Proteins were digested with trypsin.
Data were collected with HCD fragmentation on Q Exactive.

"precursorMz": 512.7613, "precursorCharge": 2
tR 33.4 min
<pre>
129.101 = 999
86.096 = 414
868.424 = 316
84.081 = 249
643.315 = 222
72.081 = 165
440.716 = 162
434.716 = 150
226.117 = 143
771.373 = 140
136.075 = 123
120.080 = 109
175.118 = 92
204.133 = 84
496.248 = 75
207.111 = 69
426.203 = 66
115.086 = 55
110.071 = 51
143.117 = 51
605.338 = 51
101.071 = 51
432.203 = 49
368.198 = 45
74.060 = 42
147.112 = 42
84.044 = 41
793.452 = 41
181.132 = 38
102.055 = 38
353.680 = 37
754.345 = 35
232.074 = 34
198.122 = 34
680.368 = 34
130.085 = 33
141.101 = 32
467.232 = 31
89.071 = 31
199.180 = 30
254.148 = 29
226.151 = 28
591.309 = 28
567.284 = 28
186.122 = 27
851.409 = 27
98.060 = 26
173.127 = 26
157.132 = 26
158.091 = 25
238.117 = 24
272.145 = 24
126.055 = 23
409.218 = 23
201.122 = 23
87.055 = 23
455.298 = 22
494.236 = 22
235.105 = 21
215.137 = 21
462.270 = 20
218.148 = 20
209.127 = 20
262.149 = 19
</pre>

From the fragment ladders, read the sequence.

A precursor at m/z 512.7613 with charge 2+ means a neutral mass of 1023.508 Da.

The y-ion series, read from the C-terminus, with a start of 19.018 (water plus a proton):
y1 175.118: +156.100 = R
y2 262.149: +87.031 = S
y3 409.218: +147.069 = F
y4 496.248: +87.030 = S
y5 643.315: +147.067 = F
y6 771.373: +128.058 = Q
y7 868.424: +97.051 = P
From: last y ion; to: whole peptide (MH+); difference: 156.09 = V with the terminal +57.02

The peptide comes out as [Carbamidomethyl]-VPQFSFSR, calculated mass 1023.514 Da.

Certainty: 0.90
Annotated peaks: y1 (175.118), y2 (262.149), y3 (409.218), y4 (496.248), y5 (643.315), y6 (771.373), y7 (868.424), y7^2+ (434.716), b2 (254.148), y1-NH3 (158.091), y6-NH3 (754.345), y7-NH3^2+ (426.203), a1 (129.101), a2 (226.151), int. PQ-CO (198.122), int. FS-CO (207.111), int. PQ (226.117), int. FS (235.105), immonium V (72.081), immonium Q-NH3 (84.044), immonium Q (101.071), immonium F (120.080)